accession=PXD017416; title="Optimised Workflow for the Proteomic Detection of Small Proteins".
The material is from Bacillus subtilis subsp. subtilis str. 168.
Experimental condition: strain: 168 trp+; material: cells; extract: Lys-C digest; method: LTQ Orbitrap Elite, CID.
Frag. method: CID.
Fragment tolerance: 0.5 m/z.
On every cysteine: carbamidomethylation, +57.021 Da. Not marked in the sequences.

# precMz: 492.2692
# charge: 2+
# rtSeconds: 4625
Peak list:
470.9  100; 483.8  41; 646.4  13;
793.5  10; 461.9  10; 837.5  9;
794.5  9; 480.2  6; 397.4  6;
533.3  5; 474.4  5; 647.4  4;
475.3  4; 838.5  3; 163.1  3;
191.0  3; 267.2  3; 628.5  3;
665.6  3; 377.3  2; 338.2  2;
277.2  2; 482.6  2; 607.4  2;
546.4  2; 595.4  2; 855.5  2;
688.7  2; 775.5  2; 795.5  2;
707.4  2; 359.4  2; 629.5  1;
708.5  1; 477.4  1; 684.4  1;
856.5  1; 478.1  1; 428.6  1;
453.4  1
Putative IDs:
* [Carbamyl]-FFIRTEK 80%
Explained peaks: 163.1 -> a1; 191.0 -> b1; 267.2 -> y4(2+); 338.2 -> b2; 377.3 -> y3; 397.4 -> y6(2+); 533.3 -> y4; 607.4 -> b4; 628.5 -> y5-18; 629.5 -> y5-18 13C; 646.4 -> y5; 647.4 -> y5 13C; 793.5 -> y6; 837.5 -> b6; 838.5 -> b6 13C